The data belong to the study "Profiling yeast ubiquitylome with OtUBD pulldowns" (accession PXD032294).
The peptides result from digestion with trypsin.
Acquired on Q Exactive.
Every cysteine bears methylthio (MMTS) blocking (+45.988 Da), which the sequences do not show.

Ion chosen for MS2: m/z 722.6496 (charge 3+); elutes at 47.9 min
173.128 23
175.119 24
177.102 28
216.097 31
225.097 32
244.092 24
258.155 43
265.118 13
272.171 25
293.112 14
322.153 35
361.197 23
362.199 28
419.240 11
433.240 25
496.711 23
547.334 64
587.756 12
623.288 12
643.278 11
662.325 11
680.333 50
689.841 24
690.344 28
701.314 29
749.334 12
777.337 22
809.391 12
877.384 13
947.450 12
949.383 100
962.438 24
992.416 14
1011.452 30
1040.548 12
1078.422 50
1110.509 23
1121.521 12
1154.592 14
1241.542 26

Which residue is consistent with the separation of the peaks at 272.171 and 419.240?
A difference of 147.069 is observed; it matches phenylalanine (F), residue mass 147.068.

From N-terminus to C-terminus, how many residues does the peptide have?
Its length is 17 residues.

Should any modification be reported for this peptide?
The answer is yes: oxidation on M12.

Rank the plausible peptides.
* NEDQRPHDYSDM(ox)DKFPR - 0.99

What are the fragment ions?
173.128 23 none
175.119 24 y1+
177.102 28 none
216.097 31 a2+
225.097 32 none
244.092 24 b2+
258.155 43 none
265.118 13 none
272.171 25 y2+
293.112 14 none
322.153 35 none
361.197 23 none
362.199 28 none
419.240 11 y3+
433.240 25 none
496.711 23 b8++
547.334 64 y4+
587.756 12 y9++
623.288 12 none
643.278 11 b5+
662.325 11 none
680.333 50 none
689.841 24 none
690.344 28 none
701.314 29 precursor-CH4SO+++
749.334 12 none
777.337 22 none
809.391 12 y6+
877.384 13 b7+
947.450 12 y8-CH4SO+
949.383 100 none
962.438 24 none
992.416 14 b8+
1011.452 30 y8+
1040.548 12 none
1078.422 50 none
1110.509 23 none
1121.521 12 none
1154.592 14 none
1241.542 26 none